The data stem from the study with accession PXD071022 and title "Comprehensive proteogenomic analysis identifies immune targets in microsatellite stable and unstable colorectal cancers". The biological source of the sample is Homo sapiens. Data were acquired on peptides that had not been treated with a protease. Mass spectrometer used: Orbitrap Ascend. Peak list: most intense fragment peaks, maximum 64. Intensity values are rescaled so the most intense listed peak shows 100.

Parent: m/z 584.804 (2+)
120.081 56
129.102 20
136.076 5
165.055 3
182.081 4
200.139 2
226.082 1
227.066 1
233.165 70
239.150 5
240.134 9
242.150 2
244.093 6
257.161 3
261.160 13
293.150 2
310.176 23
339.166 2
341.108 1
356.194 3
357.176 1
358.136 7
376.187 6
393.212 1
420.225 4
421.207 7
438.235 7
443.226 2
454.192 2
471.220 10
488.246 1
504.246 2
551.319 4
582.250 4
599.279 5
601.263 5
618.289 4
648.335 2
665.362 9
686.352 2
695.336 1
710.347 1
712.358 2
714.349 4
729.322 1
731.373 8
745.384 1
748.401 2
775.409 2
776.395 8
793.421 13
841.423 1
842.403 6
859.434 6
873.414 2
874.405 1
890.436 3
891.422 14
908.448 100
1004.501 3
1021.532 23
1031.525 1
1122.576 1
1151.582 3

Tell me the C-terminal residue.
Residue: tyrosine (Y).

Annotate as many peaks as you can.
mz,ion
120.081,immonium F
136.076,immonium Y
182.081,y1
233.165,a2
242.150,int(LQ)
244.093,int(DQ)
257.161,int(QK)
261.160,b2
293.150,y2-NH3
310.176,y2
356.194,int(QNL)
357.176,int(LDQ)
358.136,int(DQN)
376.187,b3
420.225,y3-H2O
421.207,y3-NH3
438.235,y3
471.220,int(LDQN)
504.246,b4
551.319,y4
601.263,b5-NH3
618.289,b5
648.335,y5-NH3
665.362,y5
714.349,b6-NH3
731.373,b6
776.395,y6-NH3
793.421,y6
841.423,b7-H2O
842.403,b7-NH3
859.434,b7
890.436,y7-H2O
891.422,y7-NH3
908.448,y7
1004.501,y8-NH3
1021.532,y8

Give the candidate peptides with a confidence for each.
* FLDQNLQKY: 0.99

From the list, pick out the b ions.
b2, b3, b4, b5, b6 and b7.

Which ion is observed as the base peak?
Ion: y7. m/z: 908.448. Corresponds to the last 7 residues (DQNLQKY), charge 1+.

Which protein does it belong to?
Desmoplakin (DSP, P15924), residues 1057 to 1065.

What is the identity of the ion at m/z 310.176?
m/z 310.176 is labelled y2, which refers to the last 2 residues (KY), charge 1+.